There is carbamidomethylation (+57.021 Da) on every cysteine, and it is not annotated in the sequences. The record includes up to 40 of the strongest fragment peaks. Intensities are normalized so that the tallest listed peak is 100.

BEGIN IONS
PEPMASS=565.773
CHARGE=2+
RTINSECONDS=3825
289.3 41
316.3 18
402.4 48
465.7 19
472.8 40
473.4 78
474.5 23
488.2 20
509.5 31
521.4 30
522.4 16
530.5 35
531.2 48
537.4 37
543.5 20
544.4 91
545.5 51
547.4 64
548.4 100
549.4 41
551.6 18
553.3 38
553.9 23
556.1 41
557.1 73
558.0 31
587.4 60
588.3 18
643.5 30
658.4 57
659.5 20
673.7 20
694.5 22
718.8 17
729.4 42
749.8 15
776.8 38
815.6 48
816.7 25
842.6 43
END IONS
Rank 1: DAEGDVAALNR
Confidence in the match: 90%
Other possibilities: none close
Modified residues: none; Calculated mass: 1129.5364 Da; Source protein: Isoform 2 of Tropomyosin alpha-4 chain (TPM4, P67936-2); Residues: 80-90; Species: Homo sapiens; Precursor neutral mass: 1129.531 Da; Cleavage: one end was not made by the enzyme; Order taken from the database: D1-A2, G4-D5, N10-R11
Fragment annotation: y2 = 289.3; b3 = 316.3; y3 = 402.4; y9++ = 472.8; y4 = 473.4; y4 isotope = 474.5; b5 = 488.2; y5 = 544.4; p-H2O++ = 557.1; b6 = 587.4; b6 isotope = 588.3; y6 = 643.5; b7 = 658.4; b7 isotope = 659.5; b8 = 729.4; y8 = 815.6; y8 isotope = 816.7; b9 = 842.6

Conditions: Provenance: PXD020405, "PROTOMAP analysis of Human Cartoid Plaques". Origin (species): Homo sapiens. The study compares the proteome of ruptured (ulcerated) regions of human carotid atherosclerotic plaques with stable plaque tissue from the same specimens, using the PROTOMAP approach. Protease used: trypsin. These are CID spectra. The fragment scans are low resolution (about ±0.5 m/z).